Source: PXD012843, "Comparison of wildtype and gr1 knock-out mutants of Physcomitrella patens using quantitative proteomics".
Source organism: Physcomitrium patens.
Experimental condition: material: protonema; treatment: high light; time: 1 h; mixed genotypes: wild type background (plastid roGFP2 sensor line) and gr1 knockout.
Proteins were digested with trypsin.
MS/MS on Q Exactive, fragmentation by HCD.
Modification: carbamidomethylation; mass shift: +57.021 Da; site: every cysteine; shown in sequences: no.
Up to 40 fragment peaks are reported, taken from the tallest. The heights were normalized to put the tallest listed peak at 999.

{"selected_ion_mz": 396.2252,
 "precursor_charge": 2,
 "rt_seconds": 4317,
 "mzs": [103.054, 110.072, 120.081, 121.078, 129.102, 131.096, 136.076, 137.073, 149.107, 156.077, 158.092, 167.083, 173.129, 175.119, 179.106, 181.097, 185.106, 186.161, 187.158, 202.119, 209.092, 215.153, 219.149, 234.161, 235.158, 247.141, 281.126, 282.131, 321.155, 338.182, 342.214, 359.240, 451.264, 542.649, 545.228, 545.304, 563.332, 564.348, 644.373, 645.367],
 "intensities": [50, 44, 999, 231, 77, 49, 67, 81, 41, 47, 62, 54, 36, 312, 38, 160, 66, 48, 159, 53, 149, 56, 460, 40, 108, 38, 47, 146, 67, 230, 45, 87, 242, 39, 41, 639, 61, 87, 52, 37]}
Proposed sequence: FVGELAR
Confidence: 85%
Modified residues: none
Calculated mass: 790.4337 Da
Precursor error: +2.7 ppm
Intensity explained: 50%
Bonds covered: 4 of 6
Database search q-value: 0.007
From protein: Methyltransferase type 11 domain-containing protein (LOC112288826, A9RVV6)
Peak assignments: 120.081 = imm F, 545.304 = y5+, 219.149 = a2+, 175.119 = y1+, 359.240 = y3+, 158.092 = y1-NH3+, 644.373 = y6+, 342.214 = y3-NH3+, 247.141 = b2+